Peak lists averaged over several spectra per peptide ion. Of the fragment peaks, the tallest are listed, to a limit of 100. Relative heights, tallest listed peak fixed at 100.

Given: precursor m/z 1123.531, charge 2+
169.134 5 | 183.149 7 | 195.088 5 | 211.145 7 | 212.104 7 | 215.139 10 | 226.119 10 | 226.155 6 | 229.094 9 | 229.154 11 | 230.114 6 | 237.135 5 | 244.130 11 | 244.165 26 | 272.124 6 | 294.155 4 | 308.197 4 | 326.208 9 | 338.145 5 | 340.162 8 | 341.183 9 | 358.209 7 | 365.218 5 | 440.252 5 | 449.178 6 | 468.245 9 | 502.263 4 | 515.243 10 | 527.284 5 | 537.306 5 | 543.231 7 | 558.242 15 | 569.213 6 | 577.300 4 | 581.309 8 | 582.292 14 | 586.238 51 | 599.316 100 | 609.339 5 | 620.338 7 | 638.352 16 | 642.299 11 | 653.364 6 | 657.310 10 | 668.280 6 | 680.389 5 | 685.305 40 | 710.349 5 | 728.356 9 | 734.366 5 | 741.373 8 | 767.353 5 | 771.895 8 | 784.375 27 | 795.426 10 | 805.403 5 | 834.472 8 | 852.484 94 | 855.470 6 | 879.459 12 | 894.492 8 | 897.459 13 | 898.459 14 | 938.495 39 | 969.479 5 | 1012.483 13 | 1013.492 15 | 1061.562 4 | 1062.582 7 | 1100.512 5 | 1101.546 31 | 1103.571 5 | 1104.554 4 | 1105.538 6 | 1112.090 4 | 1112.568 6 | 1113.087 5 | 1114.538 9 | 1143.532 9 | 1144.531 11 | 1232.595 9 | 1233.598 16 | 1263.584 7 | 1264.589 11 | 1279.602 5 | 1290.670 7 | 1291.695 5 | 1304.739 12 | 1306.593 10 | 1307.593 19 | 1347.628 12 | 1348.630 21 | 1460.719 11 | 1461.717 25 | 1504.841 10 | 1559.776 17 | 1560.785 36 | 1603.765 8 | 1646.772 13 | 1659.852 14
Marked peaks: 244.165 -> y2 +PK, 358.209 -> y3 +N, 502.263 -> y5 +GS, 599.316 -> y6 +P, 728.356 -> y7 +E, 938.495 -> y9 +PL, 1101.546 -> y10 +Y, 1232.595 -> y11 +M, 1347.628 -> y12 +D, 1460.719 -> y13 +I, 1559.776 -> y14 +V, 898.459 -> y16²⁺ +HV, 226.155 -> y2-H2O, 341.183 -> y3-NH3, 581.309 -> y6-H2O, 582.292 -> y6-NH3, 710.349 -> y7-H2O, 1114.538 -> precursor-H2O²⁺, 294.155 -> internal GHV
Potential peptides:
- GQY(+44.99)GHVVIDMYPLEPGSNPK [more likely than not]
- GQYGHVVIDMY(+44.99)PLEPGSNPK [less likely]
Localization is not certain.
Species: Escherichia coli

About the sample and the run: Organism: Escherichia coli. Fragmentation mode: HCD.